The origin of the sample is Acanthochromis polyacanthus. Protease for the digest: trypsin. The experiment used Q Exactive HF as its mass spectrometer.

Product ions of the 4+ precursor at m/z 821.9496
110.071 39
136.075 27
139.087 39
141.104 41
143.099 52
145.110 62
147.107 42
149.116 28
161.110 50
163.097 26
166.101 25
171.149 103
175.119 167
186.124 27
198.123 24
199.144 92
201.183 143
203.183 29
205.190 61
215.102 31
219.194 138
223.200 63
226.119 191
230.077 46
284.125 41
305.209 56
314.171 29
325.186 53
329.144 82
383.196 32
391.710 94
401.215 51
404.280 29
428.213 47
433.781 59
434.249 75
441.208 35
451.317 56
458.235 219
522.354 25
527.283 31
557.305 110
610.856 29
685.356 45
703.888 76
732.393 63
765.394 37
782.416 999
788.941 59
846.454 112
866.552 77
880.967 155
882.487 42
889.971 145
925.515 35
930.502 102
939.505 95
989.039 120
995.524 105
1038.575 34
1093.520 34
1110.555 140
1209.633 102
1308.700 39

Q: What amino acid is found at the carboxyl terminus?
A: Arginine (R).

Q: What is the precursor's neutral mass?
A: 3283.769 Da, which is the difference m/z − 1.00728 multiplied by 4.

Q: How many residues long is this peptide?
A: 25 residues long.

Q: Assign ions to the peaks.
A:
* 175.119 = y1 +R
* 401.215 = y3 +PE
* 458.235 = y4 +G
* 557.305 = y5 +V
* 685.356 = y6 +Q
* 782.416 = y7 +P
* 391.710 = y7^2
* 995.524 = y9 +NV
* 1110.555 = y10 +D
* 1308.700 = y12 +VV
* 434.249 = b1 +[iTRAQ8plex]-E
* 866.552 = b2 +K[iTRAQ8plex]
* 433.781 = b2^2
* 610.856 = b5^2 +PQE
* 703.888 = b7^2 +AD
* 732.393 = b8^2 +G
* 788.941 = b9^2 +I
* 846.454 = b10^2 +D
* 889.971 = b11^2 +S
* 939.505 = b12^2 +V
* 989.039 = b13^2 +V
* 1038.575 = b14^2 +V
* 441.208 = y4-NH3
* 765.394 = y7-NH3
* 383.196 = y7-NH3^2
* 1093.520 = y10-NH3
* 880.967 = b11-H2O^2
* 930.502 = b12-H2O^2
* 171.149 = int(VV-CO)
* 198.123 = int(PQ-CO)
* 199.144 = int(VV)
* 215.102 = int(VD)
* 226.119 = int(PQ)
* 230.077 = int(DN)
* 284.125 = int(GPE)
* 314.171 = int(VVD)
* 325.186 = int(VPQ)
* 329.144 = int(QEA)
* 428.213 = int(VVDN)
* 305.209 = tag ion

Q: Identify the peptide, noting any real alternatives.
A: [iTRAQ8plex]-EK[iTRAQ8plex]PQEADGIDSVVVVDNVPQVGPER, probability 0.90

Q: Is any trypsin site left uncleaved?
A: Missed sites: 0.